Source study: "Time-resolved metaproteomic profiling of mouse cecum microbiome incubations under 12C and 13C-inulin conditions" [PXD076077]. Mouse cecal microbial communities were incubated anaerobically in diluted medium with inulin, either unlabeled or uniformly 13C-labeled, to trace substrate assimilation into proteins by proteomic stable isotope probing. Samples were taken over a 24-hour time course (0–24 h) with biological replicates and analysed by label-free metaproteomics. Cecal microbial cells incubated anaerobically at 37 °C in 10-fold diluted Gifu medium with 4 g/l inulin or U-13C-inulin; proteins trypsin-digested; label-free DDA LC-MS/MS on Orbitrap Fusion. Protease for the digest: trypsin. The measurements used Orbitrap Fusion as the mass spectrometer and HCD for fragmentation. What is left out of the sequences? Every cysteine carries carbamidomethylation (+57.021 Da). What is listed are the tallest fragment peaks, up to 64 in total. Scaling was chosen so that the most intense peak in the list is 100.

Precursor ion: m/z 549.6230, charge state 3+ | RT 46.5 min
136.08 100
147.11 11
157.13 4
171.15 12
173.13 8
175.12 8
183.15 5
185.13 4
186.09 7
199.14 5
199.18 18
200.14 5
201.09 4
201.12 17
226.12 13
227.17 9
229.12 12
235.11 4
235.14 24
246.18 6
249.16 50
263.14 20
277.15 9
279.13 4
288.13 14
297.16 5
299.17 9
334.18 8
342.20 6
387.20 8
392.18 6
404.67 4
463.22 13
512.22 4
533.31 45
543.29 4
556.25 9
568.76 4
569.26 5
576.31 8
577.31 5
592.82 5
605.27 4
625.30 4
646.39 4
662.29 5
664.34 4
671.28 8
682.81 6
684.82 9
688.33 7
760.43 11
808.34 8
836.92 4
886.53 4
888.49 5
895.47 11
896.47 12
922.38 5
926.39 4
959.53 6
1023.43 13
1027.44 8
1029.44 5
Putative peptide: VYAEPQAQNIPW(kyn)VK (prob. 90%)
Calculated monoisotopic mass: 1645.8464 Da
Bond coverage: 10 of 13
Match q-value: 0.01
Identified fragments: 136.08 imm Y; 533.31 y4; 235.14 a2; 263.14 b2; 463.22 b4; 760.43 y6; 147.11 y1; 334.18 b3; 387.20 int(PW(kyn)V); 688.33 b6; 959.53 y8; 246.18 y2; 592.82 y10^2; 297.16 int(PQA); 888.49 y7; 646.39 y5